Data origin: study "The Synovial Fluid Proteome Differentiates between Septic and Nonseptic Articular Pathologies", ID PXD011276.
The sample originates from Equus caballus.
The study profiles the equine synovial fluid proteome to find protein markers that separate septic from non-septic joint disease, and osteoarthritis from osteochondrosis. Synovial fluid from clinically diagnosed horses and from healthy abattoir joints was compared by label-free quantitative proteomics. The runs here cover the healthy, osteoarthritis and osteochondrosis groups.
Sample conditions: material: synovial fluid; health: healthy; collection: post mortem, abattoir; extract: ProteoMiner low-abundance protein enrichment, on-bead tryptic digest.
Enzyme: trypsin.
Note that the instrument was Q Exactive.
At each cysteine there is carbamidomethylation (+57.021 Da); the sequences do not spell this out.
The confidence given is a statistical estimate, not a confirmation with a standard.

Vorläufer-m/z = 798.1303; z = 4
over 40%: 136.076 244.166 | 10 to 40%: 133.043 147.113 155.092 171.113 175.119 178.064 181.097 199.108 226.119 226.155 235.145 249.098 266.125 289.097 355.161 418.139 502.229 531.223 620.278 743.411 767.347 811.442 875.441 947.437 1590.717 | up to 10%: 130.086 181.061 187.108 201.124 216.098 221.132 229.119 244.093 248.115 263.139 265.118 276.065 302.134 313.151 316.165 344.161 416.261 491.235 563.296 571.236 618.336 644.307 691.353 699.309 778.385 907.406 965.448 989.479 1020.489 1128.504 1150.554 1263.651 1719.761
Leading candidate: HQPQEFPTYVEPTNEEICEAFRKDPK
Confidence: strong, 90%
Competing matches: n/a
Mods: only the fixed ones | Formula: C141H209N37O46S | Mass error: +1.5 ppm | Bonds covered: 9 of 25
Ions assigned: [(130.086, "y1-NH3"), (133.043, "imm(C(cam))"), (136.076, "imm(Y)"), (147.113, "y1"), (171.113, "internal PT-CO"), (181.097, "internal PT-H2O"), (199.108, "internal PT"), (201.124, "internal VE-CO"), (216.098, "internal TN"), (226.119, "internal QP"), (226.155, "y2-H2O"), (229.119, "internal VE"), (235.145, "y4-H2O^2"), (244.093, "internal NE"), (244.166, "y2"), (248.115, "b2-H2O"), (249.098, "b2-NH3"), (263.139, "internal YV"), (265.118, "internal TY"), (266.125, "b2"), (313.151, "internal PTN"), (355.161, "internal PQE"), (491.235, "b4"), (502.229, "internal PQEF"), (571.236, "internal PTNEE"), (620.278, "b5"), (767.347, "b6"), (947.437, "b8-H2O"), (965.448, "b8"), (1128.504, "b9"), (1263.651, "y10")]